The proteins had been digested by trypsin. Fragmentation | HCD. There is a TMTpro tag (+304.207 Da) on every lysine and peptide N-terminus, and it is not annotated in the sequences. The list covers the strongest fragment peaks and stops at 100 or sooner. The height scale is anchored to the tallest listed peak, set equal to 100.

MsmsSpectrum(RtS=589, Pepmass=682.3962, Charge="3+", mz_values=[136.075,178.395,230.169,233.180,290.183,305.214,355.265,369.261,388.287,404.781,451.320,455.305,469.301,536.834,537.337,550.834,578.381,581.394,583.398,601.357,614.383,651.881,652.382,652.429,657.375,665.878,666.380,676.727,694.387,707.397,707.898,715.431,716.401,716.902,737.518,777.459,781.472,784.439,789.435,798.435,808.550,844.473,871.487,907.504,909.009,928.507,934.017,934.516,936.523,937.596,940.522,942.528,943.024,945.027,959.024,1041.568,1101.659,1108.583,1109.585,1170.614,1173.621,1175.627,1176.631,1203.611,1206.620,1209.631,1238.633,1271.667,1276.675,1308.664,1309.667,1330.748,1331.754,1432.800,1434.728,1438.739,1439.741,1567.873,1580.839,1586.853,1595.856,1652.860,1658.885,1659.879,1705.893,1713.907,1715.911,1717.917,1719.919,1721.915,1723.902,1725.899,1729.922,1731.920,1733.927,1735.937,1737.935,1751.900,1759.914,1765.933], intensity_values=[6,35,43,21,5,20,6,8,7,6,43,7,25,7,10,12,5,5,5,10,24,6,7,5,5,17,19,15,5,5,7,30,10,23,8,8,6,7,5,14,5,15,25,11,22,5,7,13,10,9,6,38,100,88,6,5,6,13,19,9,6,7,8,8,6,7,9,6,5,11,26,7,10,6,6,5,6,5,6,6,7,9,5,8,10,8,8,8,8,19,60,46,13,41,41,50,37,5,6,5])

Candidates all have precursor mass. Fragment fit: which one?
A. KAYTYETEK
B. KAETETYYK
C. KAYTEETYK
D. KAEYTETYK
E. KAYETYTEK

Pick D, KAEYTETYK. b and y ions matched in the spectrum: 7 for A, 12 for B, 14 for C, 17 for D and 9 for E.

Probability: 99%
Interpreted peaks:
imm. Y 136.08
cleaved tag 305.21
b1^2+ 369.26
b2^2+ 404.78
y1 451.32
b3^2+ 469.30
b4^2+ 550.83
b5^2+ 601.36
y2 614.38
b6^2+ 665.88
b6^2+ M+1 666.38
precursor-17^3+ 676.73
b7-18^2+ 707.40
b7-18^2+ M+1 707.90
y3 715.43
b7^2+ 716.40
b1 737.52
b2 808.55
y4 844.47
b3 937.60
y6 1108.58
y8 1308.66
b6 1330.75
b6 M+1 1331.75